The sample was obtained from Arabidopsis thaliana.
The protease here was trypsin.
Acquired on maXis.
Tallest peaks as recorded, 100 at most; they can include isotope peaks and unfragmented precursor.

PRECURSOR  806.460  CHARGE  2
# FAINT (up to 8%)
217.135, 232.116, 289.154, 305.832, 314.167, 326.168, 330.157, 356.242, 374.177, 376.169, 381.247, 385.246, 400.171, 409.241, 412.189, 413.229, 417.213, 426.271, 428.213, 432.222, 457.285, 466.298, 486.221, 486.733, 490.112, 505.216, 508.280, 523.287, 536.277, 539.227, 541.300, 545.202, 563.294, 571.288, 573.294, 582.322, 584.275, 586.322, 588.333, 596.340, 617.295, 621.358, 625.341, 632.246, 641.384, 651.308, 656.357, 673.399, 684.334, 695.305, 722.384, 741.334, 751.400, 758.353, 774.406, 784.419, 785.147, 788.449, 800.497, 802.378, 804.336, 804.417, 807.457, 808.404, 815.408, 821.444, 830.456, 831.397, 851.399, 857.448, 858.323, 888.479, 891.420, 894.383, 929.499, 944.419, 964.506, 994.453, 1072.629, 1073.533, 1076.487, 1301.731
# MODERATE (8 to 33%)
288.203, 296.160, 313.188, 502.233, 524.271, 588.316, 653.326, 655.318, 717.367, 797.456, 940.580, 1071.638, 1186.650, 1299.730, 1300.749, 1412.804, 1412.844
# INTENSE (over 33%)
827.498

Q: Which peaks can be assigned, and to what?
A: 288.203 -> y2, 827.498 -> y7, 940.580 -> y8, 1071.638 -> y9, 1186.650 -> y10, 1299.730 -> y11, 1412.804 -> y12, 313.188 -> b3, 426.271 -> b4, 541.300 -> b5, 296.160 -> b3-NH3, 409.241 -> b4-NH3, 523.287 -> b5-H2O, 524.271 -> b5-NH3, 655.318 -> b6-NH3, 797.456 -> prec-H2O 2+

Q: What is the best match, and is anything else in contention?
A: QALLDMLPILTDLR, probability 0.99

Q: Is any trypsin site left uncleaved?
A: The peptide contains none.

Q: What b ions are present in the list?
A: b3, b4 and b5.